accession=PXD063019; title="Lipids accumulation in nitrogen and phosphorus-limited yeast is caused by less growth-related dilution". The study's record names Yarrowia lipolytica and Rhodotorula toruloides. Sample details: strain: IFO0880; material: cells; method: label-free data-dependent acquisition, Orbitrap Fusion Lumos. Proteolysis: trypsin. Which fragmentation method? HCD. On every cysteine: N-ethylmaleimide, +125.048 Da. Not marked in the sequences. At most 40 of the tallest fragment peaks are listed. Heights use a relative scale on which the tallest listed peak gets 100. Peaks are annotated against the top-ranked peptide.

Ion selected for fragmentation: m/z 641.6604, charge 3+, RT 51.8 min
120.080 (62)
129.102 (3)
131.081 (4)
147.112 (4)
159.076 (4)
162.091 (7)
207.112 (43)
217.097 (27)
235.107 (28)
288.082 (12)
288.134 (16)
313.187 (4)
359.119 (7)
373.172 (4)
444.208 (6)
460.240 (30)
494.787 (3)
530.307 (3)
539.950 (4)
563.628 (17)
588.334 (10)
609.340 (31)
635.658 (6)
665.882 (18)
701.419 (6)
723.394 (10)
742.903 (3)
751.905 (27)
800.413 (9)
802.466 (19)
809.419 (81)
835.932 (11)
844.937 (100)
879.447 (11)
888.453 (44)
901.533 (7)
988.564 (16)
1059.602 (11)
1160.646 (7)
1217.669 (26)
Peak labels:
- y_1, 147.112
- y_4, 460.240
- y_5, 588.334
- y_6, 701.419
- y_7, 802.466
- y_8, 901.533
- y_9, 988.564
- y_9(2+), 494.787
- y_10, 1059.602
- y_10(2+), 530.307
- y_11, 1160.646
- y_12, 1217.669
- y_12(2+), 609.340
- y_13(2+), 665.882
- y_14(2+), 723.394
- y_15(2+), 751.905
- y_16(2+), 809.419
- y_16(3+), 539.950
- y_17(2+), 844.937
- y_17(3+), 563.628
- y_18(2+), 888.453
- b_2, 235.107
- y_1-H2O, 129.102
- y_15-H2O(2+), 742.903
- y_16-H2O(2+), 800.413
- y_17-H2O(2+), 835.932
- y_18-H2O(2+), 879.447
- b_2-H2O, 217.097
- b_3-H2O, 288.134
- a_2, 207.112
- precursor-H2O(3+), 635.658
- int(SA-CO), 131.081
- int(SA), 159.076
- int(DGD), 288.082
- int(ADGD), 359.119
- immonium F, 120.080
Proposed peptides:
* FSADGDIGTASVTLKPTDK, probability 99%
Mods: none | Precursor mass error: -2.0 ppm | Intensity explained: 97% | Observed mass: 1921.959 Da